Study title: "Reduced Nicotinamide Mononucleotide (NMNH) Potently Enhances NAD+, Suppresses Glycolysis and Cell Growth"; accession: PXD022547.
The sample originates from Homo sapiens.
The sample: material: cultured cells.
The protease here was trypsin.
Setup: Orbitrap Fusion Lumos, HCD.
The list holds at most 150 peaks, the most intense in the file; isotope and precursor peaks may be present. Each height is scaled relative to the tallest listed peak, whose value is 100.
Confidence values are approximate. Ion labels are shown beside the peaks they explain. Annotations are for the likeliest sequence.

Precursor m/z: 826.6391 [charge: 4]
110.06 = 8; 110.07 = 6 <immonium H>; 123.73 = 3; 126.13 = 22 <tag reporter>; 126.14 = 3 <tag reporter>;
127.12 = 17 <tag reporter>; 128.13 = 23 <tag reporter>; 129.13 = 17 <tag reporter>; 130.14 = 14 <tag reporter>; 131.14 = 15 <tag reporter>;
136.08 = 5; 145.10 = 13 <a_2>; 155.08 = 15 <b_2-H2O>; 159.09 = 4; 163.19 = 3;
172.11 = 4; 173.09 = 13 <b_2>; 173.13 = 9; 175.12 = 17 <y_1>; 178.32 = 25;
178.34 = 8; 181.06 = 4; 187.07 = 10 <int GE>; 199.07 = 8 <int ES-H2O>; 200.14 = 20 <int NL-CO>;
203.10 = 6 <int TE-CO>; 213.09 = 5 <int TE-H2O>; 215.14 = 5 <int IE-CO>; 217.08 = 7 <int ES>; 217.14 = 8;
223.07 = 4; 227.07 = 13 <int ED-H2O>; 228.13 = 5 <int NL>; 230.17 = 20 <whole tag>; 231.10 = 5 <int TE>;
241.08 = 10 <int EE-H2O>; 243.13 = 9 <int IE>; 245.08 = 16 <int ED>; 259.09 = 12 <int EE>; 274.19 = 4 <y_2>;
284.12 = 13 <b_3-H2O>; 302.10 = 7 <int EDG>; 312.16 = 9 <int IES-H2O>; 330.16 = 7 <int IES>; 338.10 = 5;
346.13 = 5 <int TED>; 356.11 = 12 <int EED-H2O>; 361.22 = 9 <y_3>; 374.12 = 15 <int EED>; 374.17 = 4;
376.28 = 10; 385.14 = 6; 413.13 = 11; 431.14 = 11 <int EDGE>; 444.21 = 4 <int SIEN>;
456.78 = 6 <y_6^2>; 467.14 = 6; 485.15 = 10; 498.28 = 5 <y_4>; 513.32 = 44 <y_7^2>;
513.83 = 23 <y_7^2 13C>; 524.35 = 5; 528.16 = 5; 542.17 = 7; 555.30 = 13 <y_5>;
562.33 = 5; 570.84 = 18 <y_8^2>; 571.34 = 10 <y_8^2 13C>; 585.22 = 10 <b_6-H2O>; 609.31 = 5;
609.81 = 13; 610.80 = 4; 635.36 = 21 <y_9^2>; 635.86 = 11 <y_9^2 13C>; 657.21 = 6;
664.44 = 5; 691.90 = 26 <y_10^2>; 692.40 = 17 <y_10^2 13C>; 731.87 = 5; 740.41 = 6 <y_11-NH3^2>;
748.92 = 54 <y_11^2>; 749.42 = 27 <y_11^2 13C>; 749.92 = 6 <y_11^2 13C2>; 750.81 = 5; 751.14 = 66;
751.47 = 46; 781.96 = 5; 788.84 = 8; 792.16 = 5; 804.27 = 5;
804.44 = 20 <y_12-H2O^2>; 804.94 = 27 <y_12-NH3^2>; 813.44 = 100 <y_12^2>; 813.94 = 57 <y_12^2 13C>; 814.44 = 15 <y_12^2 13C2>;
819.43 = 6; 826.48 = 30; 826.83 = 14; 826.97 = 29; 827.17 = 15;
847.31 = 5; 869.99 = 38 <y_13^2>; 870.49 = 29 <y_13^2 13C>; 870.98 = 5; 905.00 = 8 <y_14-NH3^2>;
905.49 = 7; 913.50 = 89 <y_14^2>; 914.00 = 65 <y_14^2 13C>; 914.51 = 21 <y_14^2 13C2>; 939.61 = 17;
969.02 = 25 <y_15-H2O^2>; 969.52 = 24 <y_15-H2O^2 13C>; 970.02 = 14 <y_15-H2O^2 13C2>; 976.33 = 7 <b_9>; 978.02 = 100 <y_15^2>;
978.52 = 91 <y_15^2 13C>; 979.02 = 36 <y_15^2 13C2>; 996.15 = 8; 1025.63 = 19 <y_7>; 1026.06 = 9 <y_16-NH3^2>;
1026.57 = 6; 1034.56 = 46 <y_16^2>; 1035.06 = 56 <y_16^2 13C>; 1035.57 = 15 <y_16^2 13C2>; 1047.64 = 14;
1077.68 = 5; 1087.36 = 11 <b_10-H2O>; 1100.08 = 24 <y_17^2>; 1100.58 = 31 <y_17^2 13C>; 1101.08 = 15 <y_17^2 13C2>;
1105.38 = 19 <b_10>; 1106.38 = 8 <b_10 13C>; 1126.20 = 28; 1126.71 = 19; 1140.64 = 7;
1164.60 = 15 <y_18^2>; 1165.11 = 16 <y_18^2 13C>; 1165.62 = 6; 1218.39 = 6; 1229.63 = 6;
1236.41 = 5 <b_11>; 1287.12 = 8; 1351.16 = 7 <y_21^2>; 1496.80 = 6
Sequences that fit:
1) ATEDGEEDEEMIESIENLEDLK(tmt)GHSVR, 99%
Calculated mass: 3302.5299 Da | Error: -0.8 ppm | Bond coverage: 20 of 26 | Protein: DNA replication licensing factor MCM2 (MCM2, P49736) | Order taken from the database: A1-T2, E3-E6, E7-E9